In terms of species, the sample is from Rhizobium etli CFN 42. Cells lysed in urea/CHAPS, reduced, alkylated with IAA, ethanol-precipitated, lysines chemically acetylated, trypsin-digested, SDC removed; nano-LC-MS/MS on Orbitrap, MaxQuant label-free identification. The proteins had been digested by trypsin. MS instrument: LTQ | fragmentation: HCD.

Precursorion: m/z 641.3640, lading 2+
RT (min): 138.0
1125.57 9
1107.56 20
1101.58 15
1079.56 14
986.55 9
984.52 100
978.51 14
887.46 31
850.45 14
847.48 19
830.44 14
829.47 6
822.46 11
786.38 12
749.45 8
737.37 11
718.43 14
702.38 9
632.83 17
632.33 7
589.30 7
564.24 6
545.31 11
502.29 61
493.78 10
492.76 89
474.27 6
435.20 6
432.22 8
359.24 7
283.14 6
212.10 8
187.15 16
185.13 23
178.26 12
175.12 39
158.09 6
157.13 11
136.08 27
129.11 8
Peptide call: ALIPGGALDDLAR
Confidence: firm, 99%
Bonds covered: 9 of 12
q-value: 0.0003
Species: Rhizobium etli
Order not fixed by the main ion series: A1-L2, G6-A7, L11-A12
Assigned peaks:
157.13: a2
158.09: y1-NH3
175.12: y1
185.13: b2
212.10: internal PGG
283.14: internal PGGA
359.24: y3
474.27: y4
492.76: y10^2+
589.30: y5
702.38: y6
830.44: y8
887.46: y9
984.52: y10